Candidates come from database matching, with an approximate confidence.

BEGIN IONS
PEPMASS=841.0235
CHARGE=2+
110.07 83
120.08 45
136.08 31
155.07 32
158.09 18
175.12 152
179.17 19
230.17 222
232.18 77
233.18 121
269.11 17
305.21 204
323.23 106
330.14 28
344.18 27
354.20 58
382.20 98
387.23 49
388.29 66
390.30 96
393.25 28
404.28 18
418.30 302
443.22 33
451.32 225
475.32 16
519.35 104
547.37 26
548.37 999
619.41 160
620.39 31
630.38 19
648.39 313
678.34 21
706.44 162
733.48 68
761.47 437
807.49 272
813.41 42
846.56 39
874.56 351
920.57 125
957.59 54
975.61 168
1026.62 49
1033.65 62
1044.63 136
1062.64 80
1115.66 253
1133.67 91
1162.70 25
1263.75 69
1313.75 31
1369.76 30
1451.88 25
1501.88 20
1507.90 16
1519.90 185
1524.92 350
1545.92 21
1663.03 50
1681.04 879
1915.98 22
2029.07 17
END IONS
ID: [TMTpro]-LTELITSAPK[TMTpro] (very strong, 99%)
Precursor error: +0.3 ppm
Matched intensity: 72%
Bond coverage: 9 of 9
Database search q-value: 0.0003
Protein's organism: Python bivittatus
Neutral mass: 1680.032 Da
Order not fixed by the main ion series: none
Marked peaks: {"451.32": "y(1)+", "548.37": "y(2)+", "619.41": "y(3)+", "706.44": "y(4)+", "807.49": "y(5)+", "920.57": "y(6)+", "1033.65": "y(7)+", "1162.70": "y(8)+", "1263.75": "y(9)+", "418.30": "b(1)+", "519.35": "b(2)+", "648.39": "b(3)+", "761.47": "b(4)+", "874.56": "b(5)+", "975.61": "b(6)+", "1062.64": "b(7)+", "1133.67": "b(8)+", "630.38": "b(3)-H2O+", "957.59": "b(6)-H2O+", "1044.63": "b(7)-H2O+", "1115.66": "b(8)-H2O+", "390.30": "a(1)+", "620.39": "a(3)+", "733.48": "a(4)+", "846.56": "a(5)+", "1681.04": "precursor+", "344.18": "internal TEL", "305.21": "intact tag"}

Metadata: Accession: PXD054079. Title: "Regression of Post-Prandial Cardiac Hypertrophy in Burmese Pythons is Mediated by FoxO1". The sample comes from Python bivittatus. The sample: material: heart ventricle tissue; mixed: pooled feeding timepoints (TMT multiplex). Peptides were generated by digestion with trypsin. Tandem mass spectra were obtained on Q Exactive HF-X. Fragment m/z values are singly charged equivalents where a charge could be assigned, and as recorded otherwise.